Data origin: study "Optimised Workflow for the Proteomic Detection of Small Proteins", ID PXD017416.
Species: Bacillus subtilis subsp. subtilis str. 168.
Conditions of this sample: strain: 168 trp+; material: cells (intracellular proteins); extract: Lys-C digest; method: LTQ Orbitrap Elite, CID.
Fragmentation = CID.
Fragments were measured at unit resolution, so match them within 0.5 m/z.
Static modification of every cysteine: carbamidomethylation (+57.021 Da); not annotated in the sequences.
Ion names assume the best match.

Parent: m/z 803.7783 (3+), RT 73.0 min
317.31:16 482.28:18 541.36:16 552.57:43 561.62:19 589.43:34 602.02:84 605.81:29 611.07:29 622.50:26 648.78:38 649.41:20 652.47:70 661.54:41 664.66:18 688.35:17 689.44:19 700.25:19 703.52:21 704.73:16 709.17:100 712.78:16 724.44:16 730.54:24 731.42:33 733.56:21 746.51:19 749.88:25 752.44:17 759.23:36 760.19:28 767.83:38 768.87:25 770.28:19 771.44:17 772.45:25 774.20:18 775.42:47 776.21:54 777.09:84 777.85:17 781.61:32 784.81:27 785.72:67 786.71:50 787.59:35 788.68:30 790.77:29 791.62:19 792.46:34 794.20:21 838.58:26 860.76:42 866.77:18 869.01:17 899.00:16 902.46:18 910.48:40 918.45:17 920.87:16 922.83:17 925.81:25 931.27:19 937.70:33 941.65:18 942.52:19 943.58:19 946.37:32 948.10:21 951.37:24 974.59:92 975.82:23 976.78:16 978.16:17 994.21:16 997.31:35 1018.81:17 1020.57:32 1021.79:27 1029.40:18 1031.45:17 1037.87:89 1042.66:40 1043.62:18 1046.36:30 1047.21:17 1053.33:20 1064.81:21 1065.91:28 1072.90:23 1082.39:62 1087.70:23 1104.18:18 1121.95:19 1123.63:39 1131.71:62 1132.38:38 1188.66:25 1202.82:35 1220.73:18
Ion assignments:
ion	m/z
y(3) +AVK	317.31
y(9)	974.59
y(10) +L	1087.70
y(11) +T	1188.66
b(14)++	775.42
b(20)++	1082.39
b(21)++ +V	1132.38
Likeliest peptide: (+26.02)-KLLEIPSDVTVTLNDNNTVAVK
Probability: 70%